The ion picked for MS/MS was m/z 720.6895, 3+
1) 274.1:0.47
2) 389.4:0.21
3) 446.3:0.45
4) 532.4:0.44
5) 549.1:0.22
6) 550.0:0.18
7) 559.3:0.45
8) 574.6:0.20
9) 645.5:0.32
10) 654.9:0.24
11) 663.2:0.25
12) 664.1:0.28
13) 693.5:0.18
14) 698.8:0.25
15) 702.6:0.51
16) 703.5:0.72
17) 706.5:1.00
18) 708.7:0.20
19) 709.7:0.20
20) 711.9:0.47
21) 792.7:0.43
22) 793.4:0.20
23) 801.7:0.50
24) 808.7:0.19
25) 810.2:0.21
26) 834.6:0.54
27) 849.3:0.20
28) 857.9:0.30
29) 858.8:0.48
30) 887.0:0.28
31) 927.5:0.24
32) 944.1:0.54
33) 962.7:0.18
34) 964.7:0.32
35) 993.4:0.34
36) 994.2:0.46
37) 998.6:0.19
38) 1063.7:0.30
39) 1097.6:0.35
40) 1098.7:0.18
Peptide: TMGNESHAVAVTQQFLGDVR
Match confidence: 99%
Runners-up: none in contention
Mods: none | Theoretical neutral mass: 2159.0430 Da | Share of listed intensity explained: 66% | Cleavages seen: 13 of 19 | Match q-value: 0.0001 | Protein match: Uncharacterized protein (Tb05.27M3.474, Q57Z60) | Position in protein: 4254-4273 | Taxon: Trypanosoma brucei | Neutral mass: 2159.047 Da | Order not fixed by the main ion series: T1-M2, G3-H7, A8-V9
Fragment assignments: {"y6": 706.5, "y7": 834.6, "b18^2+": 944.1, "y13^2+": 702.6, "b15^2+": 801.7, "y2": 274.1, "y4": 446.3, "y5": 559.3, "y9^2+": 532.4, "b15-18^2+": 792.7, "b11": 1097.6, "b19^2+": 993.4, "y18^2+": 964.7, "b16^2+": 857.9, "y9": 1063.7, "b13^2+": 664.1, "b9": 927.5, "b13-18^2+": 654.9, "y3": 389.4, "b8-18": 810.2, "b16-18^2+": 849.3, "b10": 998.6, "y13-18^2+": 693.5, "b11 isotope": 1098.7, "y8": 962.7}

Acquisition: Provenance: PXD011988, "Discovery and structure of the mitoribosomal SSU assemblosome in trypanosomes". Sample from Trypanosoma brucei brucei TREU927. Sample conditions: strain: TREU927; material: affinity-purified mitoribosomal small subunit assembly intermediate. Protease: trypsin. MS instrument: LTQ Orbitrap Elite. Fragment m/z values are accurate only to about 0.5.